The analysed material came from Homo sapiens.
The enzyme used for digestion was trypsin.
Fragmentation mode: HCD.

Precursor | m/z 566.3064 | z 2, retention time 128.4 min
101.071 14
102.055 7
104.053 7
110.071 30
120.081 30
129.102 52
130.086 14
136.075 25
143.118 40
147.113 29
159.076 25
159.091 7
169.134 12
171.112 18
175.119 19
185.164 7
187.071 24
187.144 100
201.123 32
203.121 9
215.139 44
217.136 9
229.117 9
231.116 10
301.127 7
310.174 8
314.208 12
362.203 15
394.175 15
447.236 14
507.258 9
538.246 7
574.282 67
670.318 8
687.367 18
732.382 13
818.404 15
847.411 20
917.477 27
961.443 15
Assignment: TIVMIPDSQK
How sure: 99%
Other candidates: none
Modifications: none | Formula: C49H86N12O16S | Error: -2.0 ppm | Backbone bonds with an ion: 6 of 9 | Protein: Coiled-coil domain-containing protein 159 (CCDC159, P0C7I6) | Protein's organism: Homo sapiens | Observed mass: 1130.598 Da | Residues whose order the peaks leave open: T1-I2, P6-D7, S8-Q9
Ion assignments:
a2	187.144
y5	574.282
y1-18	129.102
b2	215.139
y1	147.113
y8	917.477
y6	687.367
y7	818.404
y3	362.203
y1-17	130.086
immonium Q	101.071
b3	314.208
internal VM	231.116
internal VM-28	203.121
immonium M	104.053